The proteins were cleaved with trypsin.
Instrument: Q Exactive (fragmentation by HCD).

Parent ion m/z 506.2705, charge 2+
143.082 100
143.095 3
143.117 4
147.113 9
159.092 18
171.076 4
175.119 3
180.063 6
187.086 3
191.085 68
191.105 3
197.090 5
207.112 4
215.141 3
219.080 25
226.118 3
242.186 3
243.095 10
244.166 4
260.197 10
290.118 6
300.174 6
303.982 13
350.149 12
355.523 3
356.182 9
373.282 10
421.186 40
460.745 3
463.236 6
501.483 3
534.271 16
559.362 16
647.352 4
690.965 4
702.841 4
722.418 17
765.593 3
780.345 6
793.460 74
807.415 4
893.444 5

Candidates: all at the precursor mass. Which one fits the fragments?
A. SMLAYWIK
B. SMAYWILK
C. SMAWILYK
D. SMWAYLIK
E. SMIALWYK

B
Per candidate, the matched b and y ions number 4 for A, 8 for B, 5 for C, 5 for D and 3 for E.

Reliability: 99%
Fragment ions:
ion	m/z
y1+	147.113
immonium W	159.092
a2+	191.085
b2+	219.080
y2-H2O+	242.186
y2+	260.197
b3+	290.118
internal-WI	300.174
internal-YW	350.149
y3+	373.282
internal-AYW	421.186
internal-YWI	463.236
internal-AYWI	534.271
y4+	559.362
y5+	722.418
y6+	793.460